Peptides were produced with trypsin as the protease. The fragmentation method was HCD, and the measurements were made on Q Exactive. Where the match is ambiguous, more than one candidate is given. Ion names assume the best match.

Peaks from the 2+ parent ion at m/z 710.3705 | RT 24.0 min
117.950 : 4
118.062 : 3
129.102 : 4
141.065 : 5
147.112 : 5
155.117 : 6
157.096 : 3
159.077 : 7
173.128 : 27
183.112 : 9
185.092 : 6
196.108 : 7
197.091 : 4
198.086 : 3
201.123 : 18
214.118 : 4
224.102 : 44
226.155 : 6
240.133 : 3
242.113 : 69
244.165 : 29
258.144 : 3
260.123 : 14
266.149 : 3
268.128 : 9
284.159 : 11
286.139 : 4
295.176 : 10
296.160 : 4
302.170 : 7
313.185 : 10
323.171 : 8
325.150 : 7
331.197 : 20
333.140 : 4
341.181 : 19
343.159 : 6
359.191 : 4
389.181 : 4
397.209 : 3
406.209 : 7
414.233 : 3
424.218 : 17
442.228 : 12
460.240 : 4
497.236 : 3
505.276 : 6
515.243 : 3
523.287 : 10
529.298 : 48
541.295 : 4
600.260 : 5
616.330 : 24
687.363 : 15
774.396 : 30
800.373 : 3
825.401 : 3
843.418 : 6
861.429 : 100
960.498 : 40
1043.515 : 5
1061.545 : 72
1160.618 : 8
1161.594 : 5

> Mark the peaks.
147.112 [y1], 244.165 [y2], 331.197 [y3], 529.298 [y5], 616.330 [y6], 687.363 [y7], 774.396 [y8], 861.429 [y9], 960.498 [y10], 1061.545 [y11], 1160.618 [y12], 159.077 [b2], 260.123 [b3], 359.191 [b4], 460.240 [b5], 129.102 [y1-H2O], 226.155 [y2-H2O], 313.185 [y3-H2O], 414.233 [y4-H2O], 843.418 [y9-H2O], 141.065 [b2-H2O], 242.113 [b3-H2O], 341.181 [b4-H2O], 442.228 [b5-H2O], 541.295 [b6-H2O], 157.096 [int SP-CO], 173.128 [int TV-CO], 183.112 [int TV-H2O], 185.092 [int SP], 201.123 [int TV], 268.128 [int SPT-H2O], 284.159 [int TTV-H2O], 286.139 [int SPT], 302.170 [int TTV], 333.140 [int SSAS], 343.159 [int SASP]

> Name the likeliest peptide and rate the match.
GTTVTVSSASPTSPK 99%

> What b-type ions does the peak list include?
b2, b3, b4 and b5.

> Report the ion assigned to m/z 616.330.
m/z 616.330 = y6; the last 6 residues (SPTSPK), charge 1+.

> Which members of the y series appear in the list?
y1, y2, y3, y5, y6, y7, y8, y9, y10, y11 and y12.

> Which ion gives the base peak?
mz=861.429; ion=y9; description=the last 9 residues (SSASPTSPK), charge 1+